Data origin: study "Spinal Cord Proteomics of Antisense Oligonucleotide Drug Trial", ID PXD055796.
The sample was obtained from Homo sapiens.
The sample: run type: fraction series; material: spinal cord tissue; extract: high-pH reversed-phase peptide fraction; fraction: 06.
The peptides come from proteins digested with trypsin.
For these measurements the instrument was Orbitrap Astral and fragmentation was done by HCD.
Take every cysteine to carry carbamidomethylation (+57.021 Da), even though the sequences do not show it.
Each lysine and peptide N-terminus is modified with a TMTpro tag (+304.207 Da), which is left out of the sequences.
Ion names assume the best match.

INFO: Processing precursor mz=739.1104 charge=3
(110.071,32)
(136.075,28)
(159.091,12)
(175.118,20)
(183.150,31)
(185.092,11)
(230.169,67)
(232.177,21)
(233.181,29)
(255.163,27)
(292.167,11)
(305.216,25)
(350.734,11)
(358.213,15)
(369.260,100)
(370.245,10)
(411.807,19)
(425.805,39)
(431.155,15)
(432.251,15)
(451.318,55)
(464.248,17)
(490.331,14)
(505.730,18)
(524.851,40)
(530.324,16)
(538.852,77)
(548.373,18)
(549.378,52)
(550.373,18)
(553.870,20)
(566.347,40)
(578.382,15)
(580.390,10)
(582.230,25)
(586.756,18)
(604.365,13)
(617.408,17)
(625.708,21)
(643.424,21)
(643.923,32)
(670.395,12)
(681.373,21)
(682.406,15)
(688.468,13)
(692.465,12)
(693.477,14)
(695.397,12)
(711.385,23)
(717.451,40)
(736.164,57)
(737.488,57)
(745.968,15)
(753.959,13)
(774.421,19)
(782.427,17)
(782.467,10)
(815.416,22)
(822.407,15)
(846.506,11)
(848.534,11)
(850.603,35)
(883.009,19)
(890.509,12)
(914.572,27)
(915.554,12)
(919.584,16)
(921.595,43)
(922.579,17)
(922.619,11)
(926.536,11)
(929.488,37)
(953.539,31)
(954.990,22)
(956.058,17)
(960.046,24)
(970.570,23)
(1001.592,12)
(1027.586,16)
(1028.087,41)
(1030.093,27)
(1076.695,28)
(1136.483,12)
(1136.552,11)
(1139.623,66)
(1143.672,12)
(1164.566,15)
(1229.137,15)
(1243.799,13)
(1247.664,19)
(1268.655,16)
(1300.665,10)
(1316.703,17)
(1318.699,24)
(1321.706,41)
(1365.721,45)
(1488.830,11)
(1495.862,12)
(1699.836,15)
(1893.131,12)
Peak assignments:
mz,ion
305.22,cleaved tag
358.21,internal-PLF
369.26,b1++
425.81,b2++
451.32,y1
538.85,b4++
566.35,y2
578.38,b5-H2O++
643.92,b6++
681.37,y3
717.45,b7++
782.43,y4
850.60,b2
883.01,b10++
929.49,y5
1076.70,b4
1139.62,y7
1268.66,y8
1365.72,y9
Top hit: KLPEPLFTDDK - 0.99
Calculated mass: 2214.3082 Da
From protein: Rho GTPase-activating protein 23 (ARHGAP23, Q9P227)
Position in protein: 987-997